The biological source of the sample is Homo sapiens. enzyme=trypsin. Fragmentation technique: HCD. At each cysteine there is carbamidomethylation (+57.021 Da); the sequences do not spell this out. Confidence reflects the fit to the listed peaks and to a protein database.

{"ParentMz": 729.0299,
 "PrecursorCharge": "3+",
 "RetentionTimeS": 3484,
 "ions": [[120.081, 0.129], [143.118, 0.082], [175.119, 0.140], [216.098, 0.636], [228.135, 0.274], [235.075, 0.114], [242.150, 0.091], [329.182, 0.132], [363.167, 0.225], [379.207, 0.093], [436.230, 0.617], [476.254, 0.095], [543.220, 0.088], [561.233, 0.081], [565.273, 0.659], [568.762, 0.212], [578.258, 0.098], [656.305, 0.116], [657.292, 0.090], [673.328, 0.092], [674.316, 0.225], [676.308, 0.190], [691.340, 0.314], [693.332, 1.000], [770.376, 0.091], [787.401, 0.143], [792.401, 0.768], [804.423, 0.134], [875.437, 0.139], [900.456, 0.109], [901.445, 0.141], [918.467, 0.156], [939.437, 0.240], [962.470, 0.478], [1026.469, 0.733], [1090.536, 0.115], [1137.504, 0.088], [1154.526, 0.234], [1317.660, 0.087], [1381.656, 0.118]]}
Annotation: 120.081 -> immonium F, 175.119 -> y1, 216.098 -> b2, 228.135 -> int NL, 235.075 -> int SM(ox), 242.150 -> int LQ, 329.182 -> int TNL, 363.167 -> b3, 379.207 -> y3, 436.230 -> y4, 476.254 -> int FTNL, 561.233 -> b5-NH3, 565.273 -> y5, 568.762 -> y10-H2O^2+, 578.258 -> b5, 673.328 -> b6-H2O, 674.316 -> b6-NH3, 676.308 -> y6-NH3, 691.340 -> b6, 693.332 -> y6, 787.401 -> b7-NH3, 792.401 -> y7, 804.423 -> b7, 875.437 -> y8-CH4SO, 900.456 -> b9-H2O, 901.445 -> b9-NH3, 918.467 -> b9, 939.437 -> y8, 962.470 -> y9-CH4SO, 1026.469 -> y9, 1137.504 -> y10-NH3, 1154.526 -> y10, 1317.660 -> y13-CH4SO, 1381.656 -> y13
First choice: TNFTNLLGGLQSM(ox)VQEGGFR
Confidence: 0.99
Modified residues: oxidation on M13
Formula: C94H149N27O31S
Theoretical neutral mass: 2184.0634 Da
Protein: Mitochondrial carrier protein SCaMC-3L (SLC25A41, Q8N5S1)
Position in protein: 127-146
Measured neutral mass: 2184.068 Da
Order taken from the database: T1-N2, T4-N5, G18-F19